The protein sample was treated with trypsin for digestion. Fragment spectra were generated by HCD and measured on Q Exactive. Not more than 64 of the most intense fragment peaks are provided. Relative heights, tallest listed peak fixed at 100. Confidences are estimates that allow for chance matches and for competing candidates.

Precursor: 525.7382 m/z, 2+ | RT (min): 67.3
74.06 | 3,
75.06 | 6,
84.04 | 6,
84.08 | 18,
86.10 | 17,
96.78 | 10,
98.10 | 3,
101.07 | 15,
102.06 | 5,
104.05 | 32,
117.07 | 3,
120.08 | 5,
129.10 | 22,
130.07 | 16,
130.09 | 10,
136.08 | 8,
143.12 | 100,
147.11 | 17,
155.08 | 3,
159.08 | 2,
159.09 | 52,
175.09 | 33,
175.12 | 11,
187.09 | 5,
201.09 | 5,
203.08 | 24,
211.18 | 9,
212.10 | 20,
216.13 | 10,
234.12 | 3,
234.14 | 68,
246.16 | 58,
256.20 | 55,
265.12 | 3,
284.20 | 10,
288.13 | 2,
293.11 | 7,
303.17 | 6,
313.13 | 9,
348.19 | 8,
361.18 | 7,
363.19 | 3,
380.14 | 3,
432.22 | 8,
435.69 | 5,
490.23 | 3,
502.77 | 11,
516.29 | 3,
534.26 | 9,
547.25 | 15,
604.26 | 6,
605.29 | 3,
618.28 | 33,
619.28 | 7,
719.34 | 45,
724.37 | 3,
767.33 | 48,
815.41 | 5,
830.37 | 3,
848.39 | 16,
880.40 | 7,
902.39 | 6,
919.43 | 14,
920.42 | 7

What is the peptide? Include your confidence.
MAENAWNSK
Posterior probability: 99%

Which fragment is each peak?
ion	m/z
y2	234.14
immonium W	159.09
y6	719.34
a2	175.09
immonium M	104.05
b2	203.08
y1-H2O	129.10
immonium K-NH3	84.08
y1	147.11
y7	848.39
y8	919.43
y1-NH3	130.09
y2-H2O	216.13
y4	534.26
y3	348.19
immonium E-H2O	84.04
y8-NH3	902.39
immonium E	102.06
y7-H2O	830.37
y5	605.29
Looks chimeric with: GSWTADEAGR, 2+, precursor 525.24. Ions: y1 175.12, y3 303.17, y4 432.22, y5 547.25, y6 618.28